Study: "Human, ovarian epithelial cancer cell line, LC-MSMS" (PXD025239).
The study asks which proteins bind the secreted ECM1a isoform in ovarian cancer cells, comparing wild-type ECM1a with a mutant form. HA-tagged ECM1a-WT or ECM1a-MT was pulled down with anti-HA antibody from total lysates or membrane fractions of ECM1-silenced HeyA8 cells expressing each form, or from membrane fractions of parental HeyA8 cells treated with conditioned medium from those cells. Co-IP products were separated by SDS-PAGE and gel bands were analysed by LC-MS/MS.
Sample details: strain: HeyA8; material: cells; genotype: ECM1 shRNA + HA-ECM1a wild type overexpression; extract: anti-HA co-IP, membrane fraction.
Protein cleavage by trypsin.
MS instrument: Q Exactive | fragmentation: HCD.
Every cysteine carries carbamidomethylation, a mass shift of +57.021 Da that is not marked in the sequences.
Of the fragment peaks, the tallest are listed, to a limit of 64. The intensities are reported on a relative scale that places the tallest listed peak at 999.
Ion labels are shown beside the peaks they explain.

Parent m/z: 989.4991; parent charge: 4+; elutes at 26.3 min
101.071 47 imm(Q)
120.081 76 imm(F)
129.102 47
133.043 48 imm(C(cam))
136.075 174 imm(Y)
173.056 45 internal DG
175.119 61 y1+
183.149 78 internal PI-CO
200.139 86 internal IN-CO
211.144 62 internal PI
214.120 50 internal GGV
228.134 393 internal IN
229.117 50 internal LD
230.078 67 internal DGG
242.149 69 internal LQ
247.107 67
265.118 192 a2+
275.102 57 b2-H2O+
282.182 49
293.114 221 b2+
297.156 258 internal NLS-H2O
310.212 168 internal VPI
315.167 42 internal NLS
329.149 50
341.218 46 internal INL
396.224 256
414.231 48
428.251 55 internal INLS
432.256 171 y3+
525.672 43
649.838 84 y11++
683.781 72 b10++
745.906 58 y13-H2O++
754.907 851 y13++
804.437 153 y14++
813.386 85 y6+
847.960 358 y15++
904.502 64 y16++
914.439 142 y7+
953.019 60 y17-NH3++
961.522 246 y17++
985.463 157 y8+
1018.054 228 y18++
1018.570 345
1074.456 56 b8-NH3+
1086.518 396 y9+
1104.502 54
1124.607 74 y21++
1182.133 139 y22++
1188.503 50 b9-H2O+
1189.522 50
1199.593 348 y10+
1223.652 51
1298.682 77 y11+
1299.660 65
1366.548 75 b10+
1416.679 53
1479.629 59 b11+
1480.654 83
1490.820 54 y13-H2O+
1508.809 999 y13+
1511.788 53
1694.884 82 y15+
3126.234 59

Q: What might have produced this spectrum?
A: EYLQCLHFDCLLDGGVINLSVPIVLTATHEDKER [99%]

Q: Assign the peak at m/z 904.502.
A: m/z 904.502 = y16++; the last 16 residues (LSVPIVLTATHEDKER), charge 2+.